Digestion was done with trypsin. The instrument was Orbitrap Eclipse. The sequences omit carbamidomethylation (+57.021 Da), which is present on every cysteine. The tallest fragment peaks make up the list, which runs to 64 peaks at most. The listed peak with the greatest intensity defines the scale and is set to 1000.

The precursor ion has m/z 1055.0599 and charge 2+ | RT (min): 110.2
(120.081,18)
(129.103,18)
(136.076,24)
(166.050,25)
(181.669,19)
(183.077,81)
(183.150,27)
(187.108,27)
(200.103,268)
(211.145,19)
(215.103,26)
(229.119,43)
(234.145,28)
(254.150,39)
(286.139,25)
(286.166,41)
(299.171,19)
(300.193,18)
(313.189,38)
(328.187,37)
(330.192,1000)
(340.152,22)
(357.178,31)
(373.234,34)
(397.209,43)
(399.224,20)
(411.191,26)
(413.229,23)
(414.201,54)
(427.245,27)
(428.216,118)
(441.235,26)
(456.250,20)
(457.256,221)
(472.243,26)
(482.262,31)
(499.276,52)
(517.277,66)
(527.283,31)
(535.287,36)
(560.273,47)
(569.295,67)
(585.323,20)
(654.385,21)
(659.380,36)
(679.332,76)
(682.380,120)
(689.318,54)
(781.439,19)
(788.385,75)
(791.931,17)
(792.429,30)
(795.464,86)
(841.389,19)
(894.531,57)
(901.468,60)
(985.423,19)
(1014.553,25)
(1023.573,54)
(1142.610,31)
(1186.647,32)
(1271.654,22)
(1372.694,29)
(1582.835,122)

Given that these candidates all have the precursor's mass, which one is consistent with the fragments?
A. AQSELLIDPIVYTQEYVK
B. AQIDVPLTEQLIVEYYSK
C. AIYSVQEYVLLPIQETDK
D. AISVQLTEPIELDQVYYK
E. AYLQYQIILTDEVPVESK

Answer: B (AQIDVPLTEQLIVEYYSK). Matched b and y ion counts: 2 for A, 16 for B, 0 for C, 0 for D and 1 for E.

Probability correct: 99%
Matched peaks: 200.103 (b2); 1582.835 (y13); 682.380 (internal PLTEQL); 428.216 (b4); 183.077 (b2-17); 788.385 (y6); 569.295 (internal PLTEQ); 901.468 (y7); 689.318 (y5); 560.273 (y4); 397.209 (y3); 313.189 (b3); 328.187 (internal IDV); 527.283 (b5); 1142.610 (y9); 357.178 (internal QID); 792.429 (y13(2+) M+1); 1372.694 (y11); 234.145 (y2); 441.235 (internal PLTE); 411.191 (b4-17); 472.243 (internal LTEQ); 1014.553 (y8); 136.076 (Imm-Y); 1271.654 (y10); 456.250 (internal QIDV); 129.103 (y1-18); 791.931 (y13(2+))